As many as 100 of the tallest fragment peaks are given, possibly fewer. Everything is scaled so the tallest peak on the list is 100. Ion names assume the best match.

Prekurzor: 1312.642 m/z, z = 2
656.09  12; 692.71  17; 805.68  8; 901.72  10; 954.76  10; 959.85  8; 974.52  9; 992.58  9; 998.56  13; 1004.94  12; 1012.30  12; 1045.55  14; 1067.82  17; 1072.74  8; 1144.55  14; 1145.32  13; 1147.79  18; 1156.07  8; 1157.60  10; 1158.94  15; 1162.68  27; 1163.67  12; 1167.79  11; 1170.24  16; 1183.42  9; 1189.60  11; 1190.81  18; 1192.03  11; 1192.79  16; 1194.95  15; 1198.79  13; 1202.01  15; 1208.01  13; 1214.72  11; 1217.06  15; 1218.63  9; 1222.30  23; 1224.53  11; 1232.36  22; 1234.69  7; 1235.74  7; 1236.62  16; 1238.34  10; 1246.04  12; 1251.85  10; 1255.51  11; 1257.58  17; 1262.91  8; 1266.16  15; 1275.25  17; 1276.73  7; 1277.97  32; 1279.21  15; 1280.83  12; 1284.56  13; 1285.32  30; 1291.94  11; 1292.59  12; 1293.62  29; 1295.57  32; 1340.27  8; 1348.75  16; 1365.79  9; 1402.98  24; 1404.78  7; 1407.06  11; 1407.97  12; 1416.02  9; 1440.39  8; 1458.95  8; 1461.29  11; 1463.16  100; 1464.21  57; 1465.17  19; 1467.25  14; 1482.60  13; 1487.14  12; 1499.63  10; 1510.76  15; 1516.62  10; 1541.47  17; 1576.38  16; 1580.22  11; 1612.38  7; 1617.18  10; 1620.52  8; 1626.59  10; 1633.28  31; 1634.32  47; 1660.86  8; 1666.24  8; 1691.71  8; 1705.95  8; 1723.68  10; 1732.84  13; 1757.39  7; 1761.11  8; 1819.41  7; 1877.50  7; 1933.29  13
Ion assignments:
mz,ion
1463.16,y13
1464.21,y13 iso1
1633.28,y15
1162.68,b10
692.71,y6
1067.82,y9
1933.29,b17
1163.67,b10 iso1
1012.30,y18++
1255.51,y22++
1251.85,y11
974.52,b8-H2O
992.58,b8
805.68,y7
1819.41,y16
Best candidate: DEEDIM(+15.99)GWGLPNAIDFIALSFVR
ID confidence: almost certain
Chemical formula: C119H178N28O37S
Intensity explained: 23%
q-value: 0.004
Neutral mass: 2623.269 Da

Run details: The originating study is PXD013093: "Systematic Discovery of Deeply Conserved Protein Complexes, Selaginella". Source species: Selaginella moellendorffii. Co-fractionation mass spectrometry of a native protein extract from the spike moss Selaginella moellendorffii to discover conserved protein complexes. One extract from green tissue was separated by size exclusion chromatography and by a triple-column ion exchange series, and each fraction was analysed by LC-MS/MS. Experimental condition: run type: fraction series; material: green tissue; extract: native protein extract, size exclusion chromatography; fraction: SEC fraction 20. Proteins were digested with trypsin. Spectra from Orbitrap Fusion Lumos. The fragment scans are low resolution (about ±0.5 m/z).